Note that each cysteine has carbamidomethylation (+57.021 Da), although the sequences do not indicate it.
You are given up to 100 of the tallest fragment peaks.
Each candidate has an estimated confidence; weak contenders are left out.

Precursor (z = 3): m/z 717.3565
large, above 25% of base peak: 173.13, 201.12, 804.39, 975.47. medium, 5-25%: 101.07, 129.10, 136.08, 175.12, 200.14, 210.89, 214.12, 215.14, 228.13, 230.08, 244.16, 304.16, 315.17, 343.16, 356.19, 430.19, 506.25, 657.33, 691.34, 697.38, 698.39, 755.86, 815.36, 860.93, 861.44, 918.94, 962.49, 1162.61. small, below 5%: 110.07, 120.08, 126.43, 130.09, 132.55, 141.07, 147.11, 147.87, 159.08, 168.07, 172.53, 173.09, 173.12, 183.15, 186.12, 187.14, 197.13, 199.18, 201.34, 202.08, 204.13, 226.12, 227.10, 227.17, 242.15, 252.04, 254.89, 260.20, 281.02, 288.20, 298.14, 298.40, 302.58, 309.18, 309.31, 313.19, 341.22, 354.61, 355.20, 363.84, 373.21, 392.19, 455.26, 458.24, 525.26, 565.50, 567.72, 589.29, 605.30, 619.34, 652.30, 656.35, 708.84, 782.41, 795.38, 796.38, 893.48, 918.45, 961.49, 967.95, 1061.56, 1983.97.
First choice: TVNDIPEGYYQAPLREER (90%)
Mods: none
Share of listed intensity explained: 57%
Backbone bonds with an ion: 8 of 17
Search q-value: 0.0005
Precursor neutral mass: 2149.048 Da
Stretches of unproven order: T1-V2, G8-E16
Assigned peaks: 101.07 is immonium Q, 136.08 is immonium Y, 173.13 is a2, 175.12 is y1, 186.12 is VN-CO internal, 201.12 is b2, 202.08 is ND-CO internal, 214.12 is VN internal, 227.10 is PE internal, 230.08 is ND internal, 298.14 is b3-NH3, 304.16 is y2, 315.17 is b3, 343.16 is NDI internal, 430.19 is b4, 525.26 is b5-H2O, 691.34 is y11++, 755.86 is y12++, 782.41 is y6-NH3, 795.38 is y13-H2O++, 804.39 is y13++, 860.93 is y14++, 861.44 is y14++ isotope, 918.45 is y15++, 918.94 is y15++ isotope, 975.47 is y16++

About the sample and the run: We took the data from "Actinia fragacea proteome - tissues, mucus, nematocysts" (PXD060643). The sample originates from Actinia fragacea. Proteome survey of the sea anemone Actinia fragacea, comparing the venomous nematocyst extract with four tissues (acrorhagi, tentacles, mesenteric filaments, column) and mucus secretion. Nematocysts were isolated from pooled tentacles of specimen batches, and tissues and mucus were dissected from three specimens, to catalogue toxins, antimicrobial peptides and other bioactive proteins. Recorded for this sample: material: nematocysts; extract: SDT buffer protein extract, trypsin digest. Peptides were generated by digestion with trypsin. Data were collected on Q Exactive HF.